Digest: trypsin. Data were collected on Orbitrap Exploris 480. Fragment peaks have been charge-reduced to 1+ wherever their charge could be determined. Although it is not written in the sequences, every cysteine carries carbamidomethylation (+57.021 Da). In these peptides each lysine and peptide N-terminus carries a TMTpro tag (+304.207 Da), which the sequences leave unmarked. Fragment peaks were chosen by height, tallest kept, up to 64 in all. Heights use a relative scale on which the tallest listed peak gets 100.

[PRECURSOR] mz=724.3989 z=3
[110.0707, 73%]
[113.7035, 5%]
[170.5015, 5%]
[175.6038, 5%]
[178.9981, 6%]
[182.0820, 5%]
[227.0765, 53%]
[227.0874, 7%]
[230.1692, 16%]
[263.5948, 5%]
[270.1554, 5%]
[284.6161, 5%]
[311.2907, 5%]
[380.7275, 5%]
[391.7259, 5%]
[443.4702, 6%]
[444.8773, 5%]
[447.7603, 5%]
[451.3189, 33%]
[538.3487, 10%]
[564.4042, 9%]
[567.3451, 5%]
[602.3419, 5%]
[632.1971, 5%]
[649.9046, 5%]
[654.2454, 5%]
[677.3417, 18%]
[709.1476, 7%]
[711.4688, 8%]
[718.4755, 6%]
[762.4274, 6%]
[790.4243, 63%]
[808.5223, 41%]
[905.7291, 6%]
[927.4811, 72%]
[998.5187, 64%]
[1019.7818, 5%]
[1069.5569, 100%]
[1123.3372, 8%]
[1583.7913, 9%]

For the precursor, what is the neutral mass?
The m/z less the proton mass (1.00728), all multiplied by 3, is 2170.175 Da.

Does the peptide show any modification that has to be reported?
None to report.

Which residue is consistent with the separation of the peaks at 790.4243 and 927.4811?
They sit 137.0568 apart, and that matches histidine (H) (residue mass 137.0589).

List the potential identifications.
DEAGLHAAYMPFLK, probability 99%

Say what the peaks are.
immonium H 110.0707
y1 451.3189
y2 564.4042
b4 677.3417
y3 711.4688
a5 762.4274
b5 790.4243
y4 808.5223
b6 927.4811
b7 998.5187
b8 1069.5569

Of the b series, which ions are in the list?
b4, b5, b6, b7 and b8.

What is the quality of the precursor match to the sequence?
m/z (calc) = 724.3987; error = +0.3 ppm.